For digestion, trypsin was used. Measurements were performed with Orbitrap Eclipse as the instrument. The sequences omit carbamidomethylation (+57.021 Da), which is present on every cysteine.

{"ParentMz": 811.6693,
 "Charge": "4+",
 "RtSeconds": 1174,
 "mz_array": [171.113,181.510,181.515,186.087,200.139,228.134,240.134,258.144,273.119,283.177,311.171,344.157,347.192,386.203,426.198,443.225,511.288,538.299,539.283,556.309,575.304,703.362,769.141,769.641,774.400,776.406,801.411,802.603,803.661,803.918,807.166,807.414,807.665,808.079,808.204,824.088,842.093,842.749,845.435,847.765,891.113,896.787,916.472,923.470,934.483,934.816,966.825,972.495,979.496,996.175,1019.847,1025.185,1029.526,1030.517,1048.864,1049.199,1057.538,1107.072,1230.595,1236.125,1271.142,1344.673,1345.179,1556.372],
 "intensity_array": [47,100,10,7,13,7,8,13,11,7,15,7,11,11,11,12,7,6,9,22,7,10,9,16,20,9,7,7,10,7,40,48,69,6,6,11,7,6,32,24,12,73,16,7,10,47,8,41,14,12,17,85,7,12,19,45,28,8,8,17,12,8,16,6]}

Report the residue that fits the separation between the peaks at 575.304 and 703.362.
The distance between the peaks is 128.058, which fits the residue mass of glutamine (Q), 128.059.

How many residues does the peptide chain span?
Its length is 31 residues.

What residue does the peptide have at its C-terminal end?
Lysine, written K.

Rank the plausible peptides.
VASANIFAEQVGVEKEKVNAENAAAQVEAEK - 99%

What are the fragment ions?
347.192	y3
575.304	y5
703.362	y6
845.435	y8
916.472	y9
1030.517	y10
1230.595	y12
979.496	y18^2+
1057.538	y20^2+
1107.072	y21^2+
1344.673	y25^2+
896.787	y25^3+
934.483	y26^3+
972.495	y27^3+
996.175	y28^3+
1025.185	y29^3+
769.141	y29^4+
1048.864	y30^3+
171.113	b2
258.144	b3
443.225	b5
556.309	b6
824.088	b24^3+
1271.142	b25^2+
847.765	b25^3+
923.470	b27^3+
240.134	b3-H2O
311.171	b4-H2O
426.198	b5-NH3
538.299	b6-H2O
539.283	b6-NH3
807.166	parent-H2O^4+
807.414	parent-NH3^4+
186.087	internal AN
200.139	internal NI-CO
228.134	internal NI
273.119	internal SAN
344.157	internal ASAN
386.203	internal SANI
807.665	parent-NH3^4+ M+1
1049.199	y30^3+ M+1
1345.179	y25^2+ M+1